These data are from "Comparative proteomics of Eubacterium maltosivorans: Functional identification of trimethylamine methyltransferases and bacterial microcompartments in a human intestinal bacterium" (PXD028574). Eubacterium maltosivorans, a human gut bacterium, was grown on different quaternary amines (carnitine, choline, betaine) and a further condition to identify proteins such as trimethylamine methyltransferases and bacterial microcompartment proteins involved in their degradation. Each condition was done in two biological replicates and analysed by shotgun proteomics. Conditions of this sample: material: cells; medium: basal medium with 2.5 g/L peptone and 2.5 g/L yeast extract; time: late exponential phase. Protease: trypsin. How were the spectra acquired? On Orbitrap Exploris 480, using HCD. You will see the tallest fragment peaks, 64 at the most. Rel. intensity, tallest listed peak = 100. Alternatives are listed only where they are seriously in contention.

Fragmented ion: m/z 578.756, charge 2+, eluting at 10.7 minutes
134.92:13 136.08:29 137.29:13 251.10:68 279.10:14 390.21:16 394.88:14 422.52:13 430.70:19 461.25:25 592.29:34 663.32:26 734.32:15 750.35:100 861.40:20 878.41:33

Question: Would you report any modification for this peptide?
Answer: No, none.

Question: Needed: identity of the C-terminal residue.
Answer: Arginine, i.e. R.

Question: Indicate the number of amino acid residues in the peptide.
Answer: Number of residues: 10.

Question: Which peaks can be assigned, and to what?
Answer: 390.21 (y3); 461.25 (y4); 592.29 (y5); 663.32 (y6); 750.35 (y7); 878.41 (y8); 279.10 (b2); 861.40 (y8-NH3); 430.70 (y8-H2O++); 251.10 (a2); 136.08 (Y immonium)

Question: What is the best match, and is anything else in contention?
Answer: DYQSAMANTR
Confidence: 99%

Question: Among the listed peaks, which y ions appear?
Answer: y3, y4, y5, y6, y7 and y8.

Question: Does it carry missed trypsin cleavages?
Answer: Missed cleavages: none.

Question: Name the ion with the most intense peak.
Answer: The peak at m/z 750.35 is y7: the last 7 residues (SAMANTR), charge 1+.